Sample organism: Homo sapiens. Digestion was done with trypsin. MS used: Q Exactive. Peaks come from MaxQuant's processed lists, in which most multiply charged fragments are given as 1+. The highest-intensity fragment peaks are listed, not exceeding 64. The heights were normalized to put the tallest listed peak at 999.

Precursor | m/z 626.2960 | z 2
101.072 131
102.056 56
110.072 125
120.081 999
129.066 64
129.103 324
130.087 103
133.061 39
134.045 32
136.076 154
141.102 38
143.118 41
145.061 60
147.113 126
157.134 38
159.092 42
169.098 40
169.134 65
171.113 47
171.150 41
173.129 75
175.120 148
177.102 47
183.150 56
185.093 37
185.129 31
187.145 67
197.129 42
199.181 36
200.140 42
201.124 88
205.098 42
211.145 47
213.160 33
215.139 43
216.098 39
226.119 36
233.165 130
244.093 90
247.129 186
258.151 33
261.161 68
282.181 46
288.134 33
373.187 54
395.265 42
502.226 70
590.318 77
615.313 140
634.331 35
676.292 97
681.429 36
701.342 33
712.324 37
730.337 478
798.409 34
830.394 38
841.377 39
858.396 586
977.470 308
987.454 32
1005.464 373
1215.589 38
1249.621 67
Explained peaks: 120.081 -> F immonium; 858.396 -> b7; 730.337 -> b6; 1005.464 -> b8; 977.470 -> a8; 247.129 -> y2; 615.313 -> b5; 101.072 -> Q immonium; 233.165 -> int. FL-CO; 244.093 -> int. DQ; 502.226 -> b4; 261.161 -> int. FL; 102.056 -> E immonium; 373.187 -> b3; 841.377 -> b7-NH3; 216.098 -> int. DQ-CO; 712.324 -> b6-H2O; 987.454 -> b8-H2O; 134.045 -> y1
Best candidate: TRDELDQFLD
Assignment confidence: high, 99%
Formula: C53H82N14O21
Theoretical neutral mass: 1250.5779 Da
Explained intensity: 58%
Backbone bonds with an ion: 7 of 9
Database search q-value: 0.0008
Organism: Homo sapiens
Cleavage: one end was not made by the enzyme